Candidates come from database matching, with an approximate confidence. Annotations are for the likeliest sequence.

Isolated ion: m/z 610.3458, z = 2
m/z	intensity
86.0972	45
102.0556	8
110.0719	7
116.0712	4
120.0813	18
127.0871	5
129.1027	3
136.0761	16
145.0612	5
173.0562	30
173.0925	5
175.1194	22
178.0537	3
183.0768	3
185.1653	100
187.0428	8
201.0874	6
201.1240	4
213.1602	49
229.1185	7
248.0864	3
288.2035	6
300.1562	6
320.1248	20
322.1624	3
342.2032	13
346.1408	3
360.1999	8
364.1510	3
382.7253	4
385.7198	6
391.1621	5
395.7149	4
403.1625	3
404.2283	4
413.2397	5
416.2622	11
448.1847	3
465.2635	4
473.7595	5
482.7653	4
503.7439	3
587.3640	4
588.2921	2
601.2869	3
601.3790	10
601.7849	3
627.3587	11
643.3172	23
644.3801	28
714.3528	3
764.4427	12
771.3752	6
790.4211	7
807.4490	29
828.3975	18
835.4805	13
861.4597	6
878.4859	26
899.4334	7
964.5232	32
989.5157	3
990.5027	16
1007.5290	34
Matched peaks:
  175.1194 y1 +R
  288.2035 y2 +L
  416.2622 y3 +Q
  587.3640 y4 +K[Carbamyl]
  644.3801 y5 +G
  807.4490 y6 +Y
  404.2283 y6²⁺
  878.4859 y7 +A
  1007.5290 y8 +E
  213.1602 b2 +LV
  342.2032 b3 +E
  413.2397 b4 +A
  627.3587 y5-NH3
  790.4211 y6-NH3
  395.7149 y6-NH3²⁺
  861.4597 y7-NH3
  989.5157 y8-H2O
  990.5027 y8-NH3
  185.1653 a2
  173.0925 internal-EA-CO
  183.0768 internal-EA-H2O
  201.0874 internal-EA
  201.1240 internal-VE-CO
  229.1185 internal-VE
  300.1562 internal-VEA
  346.1408 internal-EAY-H2O
  364.1510 internal-EAY
  86.0972 immonium L/I
  102.0556 immonium E
  136.0761 immonium Y
Putative IDs:
  LVEAYGK[Carbamyl]QLR (90%)
PTMs: carbamylation on K7
Calculated mass: 1218.6721 Da
Precursor mass error: +4.1 ppm
Explained intensity: 63%
Cleavages seen: 8 of 9
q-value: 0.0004
Organism: Candidatus Nitrospira
Precursor neutral mass: 1218.677 Da
Order taken from the database: L1-V2

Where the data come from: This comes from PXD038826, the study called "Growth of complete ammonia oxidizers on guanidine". Material from Candidatus Nitrospira inopinata was analysed. Peptides were produced with trypsin as the protease. The mass spectrometer used was Q Exactive HF, with HCD as the fragmentation method.